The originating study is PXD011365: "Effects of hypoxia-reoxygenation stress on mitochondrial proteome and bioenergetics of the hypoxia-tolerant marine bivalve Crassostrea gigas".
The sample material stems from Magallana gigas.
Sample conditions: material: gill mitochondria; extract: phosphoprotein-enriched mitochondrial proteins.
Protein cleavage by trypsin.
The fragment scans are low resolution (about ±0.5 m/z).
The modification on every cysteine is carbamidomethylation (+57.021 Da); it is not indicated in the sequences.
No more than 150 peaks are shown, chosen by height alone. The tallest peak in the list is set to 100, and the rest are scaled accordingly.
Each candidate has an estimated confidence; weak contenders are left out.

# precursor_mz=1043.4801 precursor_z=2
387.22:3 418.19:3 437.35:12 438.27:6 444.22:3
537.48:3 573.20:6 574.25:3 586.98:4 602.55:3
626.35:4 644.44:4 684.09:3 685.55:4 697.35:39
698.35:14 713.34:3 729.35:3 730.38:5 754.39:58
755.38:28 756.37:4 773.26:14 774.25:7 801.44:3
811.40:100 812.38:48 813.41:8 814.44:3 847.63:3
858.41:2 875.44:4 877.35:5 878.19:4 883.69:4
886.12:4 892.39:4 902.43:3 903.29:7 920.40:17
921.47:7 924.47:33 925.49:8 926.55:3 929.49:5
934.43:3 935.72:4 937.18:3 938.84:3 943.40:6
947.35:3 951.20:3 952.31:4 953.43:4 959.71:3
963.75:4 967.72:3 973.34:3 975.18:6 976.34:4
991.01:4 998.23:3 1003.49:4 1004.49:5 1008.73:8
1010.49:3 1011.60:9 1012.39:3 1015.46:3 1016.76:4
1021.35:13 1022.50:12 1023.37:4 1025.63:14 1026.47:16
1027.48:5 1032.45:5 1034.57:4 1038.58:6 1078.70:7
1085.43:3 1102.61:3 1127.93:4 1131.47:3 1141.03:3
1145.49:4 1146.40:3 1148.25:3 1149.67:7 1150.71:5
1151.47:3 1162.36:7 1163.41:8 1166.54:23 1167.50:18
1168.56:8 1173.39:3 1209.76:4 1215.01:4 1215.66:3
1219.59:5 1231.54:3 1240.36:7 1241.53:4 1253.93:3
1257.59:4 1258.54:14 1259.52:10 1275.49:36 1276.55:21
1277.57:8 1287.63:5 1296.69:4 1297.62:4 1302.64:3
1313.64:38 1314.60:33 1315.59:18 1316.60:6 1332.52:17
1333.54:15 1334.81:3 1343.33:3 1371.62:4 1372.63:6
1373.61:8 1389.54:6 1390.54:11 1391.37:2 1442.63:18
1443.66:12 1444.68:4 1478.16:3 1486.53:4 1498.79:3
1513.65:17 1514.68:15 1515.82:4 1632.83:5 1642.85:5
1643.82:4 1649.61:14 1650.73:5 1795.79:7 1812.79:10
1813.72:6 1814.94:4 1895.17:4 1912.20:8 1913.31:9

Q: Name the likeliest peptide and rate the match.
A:
1. GEEQEAEFQNLGGPYYVR (confidence 99%)

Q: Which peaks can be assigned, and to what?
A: y7 811.40 | y6 754.39 | y7 isotope 812.38 | y5 697.35 | y11 1313.64 | b11 1275.49 | y11 isotope 1314.60 | y8 924.47 | y6 isotope 755.38 | y10 1166.54 | b11 isotope 1276.55 | y10 isotope 1167.50 | y12 1442.63 | y13 1513.65 | b8 920.40 | b12 1332.52 | b12 isotope 1333.54 | y13 isotope 1514.68 | y5 isotope 698.35 | b7 773.26 | b15 1649.61 | b11-NH3 1258.54 | y12 isotope 1443.66 | y3 437.35 | b11-NH3 isotope 1259.52 | b16 1812.79 | y8 isotope 925.49 | b8 isotope 921.47 | b10 1162.36 | b7 isotope 774.25 | b8-NH3 903.29 | b16-NH3 1795.79 | b13 1389.54 | y9 1038.58 | b13-NH3 1372.63 | b5 573.20 | b16 isotope 1813.72 | b15 isotope 1650.73 | y14 1642.85 | b11-H2O 1257.59 | b14 1486.53 | y14 isotope 1643.82 | a8 892.39 | b13-H2O 1371.62 | b10-NH3 1145.49 | b4 444.22 | b5 isotope 574.25

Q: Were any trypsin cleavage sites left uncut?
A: None were missed.

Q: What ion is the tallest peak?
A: m/z 811.40 represents y7, namely the last 7 residues (GGPYYVR), charge 1+.

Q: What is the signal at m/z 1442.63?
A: The peak at m/z 1442.63 comes from y12, that is, the last 12 residues (EFQNLGGPYYVR), charge 1+.

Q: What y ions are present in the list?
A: y3, y5, y6, y7, y8, y9, y10, y11, y12, y13 and y14.